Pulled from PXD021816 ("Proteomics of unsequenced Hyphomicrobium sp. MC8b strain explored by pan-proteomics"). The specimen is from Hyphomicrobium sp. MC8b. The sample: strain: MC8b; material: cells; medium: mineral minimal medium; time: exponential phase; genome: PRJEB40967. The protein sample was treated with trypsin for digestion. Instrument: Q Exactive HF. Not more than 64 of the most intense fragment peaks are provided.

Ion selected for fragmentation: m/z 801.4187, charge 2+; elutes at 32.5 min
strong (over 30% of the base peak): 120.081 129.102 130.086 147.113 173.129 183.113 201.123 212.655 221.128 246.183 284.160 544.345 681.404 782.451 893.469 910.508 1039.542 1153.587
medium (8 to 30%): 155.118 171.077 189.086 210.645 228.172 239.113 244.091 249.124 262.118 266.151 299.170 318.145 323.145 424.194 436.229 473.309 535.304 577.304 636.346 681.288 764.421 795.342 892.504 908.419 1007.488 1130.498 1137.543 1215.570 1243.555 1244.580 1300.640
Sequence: ISTFNEQTHANLVK
Assignment confidence: 85%
Elemental formula: C70H112N20O23; Theoretical neutral mass: 1600.8209 Da; Mass error: +1.2 ppm; Matched intensity: 83%
Interpreted peaks:
| m/z | ion |
|---|---|
| 147.113 | y_1 +K |
| 246.183 | y_2 +V |
| 473.309 | y_4 +NL |
| 544.345 | y_5 +A |
| 681.404 | y_6 +H |
| 782.451 | y_7 +T |
| 910.508 | y_8 +Q |
| 1039.542 | y_9 +E |
| 1153.587 | y_10 +N |
| 577.304 | y_10(2+) |
| 1300.640 | y_11 +F |
| 201.123 | b_2 +IS |
| 1243.555 | b_11 |
| 129.102 | y_1-18 |
| 130.086 | y_1-17 |
| 228.172 | y_2-18 |
| 892.504 | y_8-18 |
| 893.469 | y_8-17 |
| 183.113 | b_2-18 |
| 284.160 | b_3-18 |
| 173.129 | a_2 |
| 1215.570 | a_11 |
| 171.077 | internal-ST-18 |
| 189.086 | internal-ST |
| 221.128 | internal-TF-28 |
| 239.113 | internal-TH |
| 244.091 | internal-NE |
| 249.124 | internal-TF |
| 262.118 | internal-FN |
| 299.170 | internal-ANL |
| 323.145 | internal-HAN |
| 424.194 | internal-THAN |
| 436.229 | internal-HANL |
| 120.081 | imm. F |